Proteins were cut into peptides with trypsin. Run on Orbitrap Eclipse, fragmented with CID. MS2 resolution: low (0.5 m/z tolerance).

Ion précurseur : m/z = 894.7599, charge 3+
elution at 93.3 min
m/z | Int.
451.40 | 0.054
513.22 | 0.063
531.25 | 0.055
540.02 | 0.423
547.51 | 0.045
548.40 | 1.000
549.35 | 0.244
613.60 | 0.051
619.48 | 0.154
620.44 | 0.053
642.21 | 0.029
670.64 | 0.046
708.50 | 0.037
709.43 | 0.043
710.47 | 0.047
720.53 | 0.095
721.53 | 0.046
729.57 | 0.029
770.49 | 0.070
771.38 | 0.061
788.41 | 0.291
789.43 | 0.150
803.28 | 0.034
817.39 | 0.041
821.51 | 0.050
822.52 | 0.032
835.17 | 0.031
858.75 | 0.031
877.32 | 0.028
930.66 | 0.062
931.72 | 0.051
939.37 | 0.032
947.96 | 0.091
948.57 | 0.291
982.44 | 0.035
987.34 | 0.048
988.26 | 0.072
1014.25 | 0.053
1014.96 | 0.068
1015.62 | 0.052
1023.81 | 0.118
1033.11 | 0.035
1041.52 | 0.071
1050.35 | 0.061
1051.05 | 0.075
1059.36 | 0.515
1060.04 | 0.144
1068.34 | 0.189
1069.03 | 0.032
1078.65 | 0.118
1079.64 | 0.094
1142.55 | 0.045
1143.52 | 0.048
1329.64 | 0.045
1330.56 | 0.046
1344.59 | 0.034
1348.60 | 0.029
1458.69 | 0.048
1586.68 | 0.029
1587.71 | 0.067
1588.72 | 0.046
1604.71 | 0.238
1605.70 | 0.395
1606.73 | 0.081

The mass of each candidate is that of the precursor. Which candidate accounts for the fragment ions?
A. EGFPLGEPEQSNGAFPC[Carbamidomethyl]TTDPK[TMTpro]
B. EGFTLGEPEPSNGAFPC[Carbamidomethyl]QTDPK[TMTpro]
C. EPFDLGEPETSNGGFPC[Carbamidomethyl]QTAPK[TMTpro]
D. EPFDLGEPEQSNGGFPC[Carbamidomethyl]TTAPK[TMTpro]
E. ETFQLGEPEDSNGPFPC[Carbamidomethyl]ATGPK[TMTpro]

D, which is EPFDLGEPEQSNGGFPC[Carbamidomethyl]TTAPK[TMTpro]. How many b and y ions does each candidate match? 5 for A, 3 for B, 8 for C, 17 for D and 4 for E.

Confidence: very strong
Peak identities: y1+ 451.40, y2+ 548.40, y3+ 619.48, y4+ 720.53, y5+ 821.51, y7+ 1078.65, y7++ 540.02, y13++ 835.17, y15++ 947.96, b7+ 788.41, b10+ 1142.55, b15+ 1604.71, b20++ 1068.34, b15-H2O+ 1586.68, b15-NH3+ 1587.71, b19-H2O++ 1023.81, b20-H2O++ 1059.36, y2+ M+1 549.35, y3+ M+1 620.44, y4+ M+1 721.53, b7+ M+1 789.43, y5+ M+1 822.52, y7+ M+1 1079.64, b15-NH3+ M+1 1588.72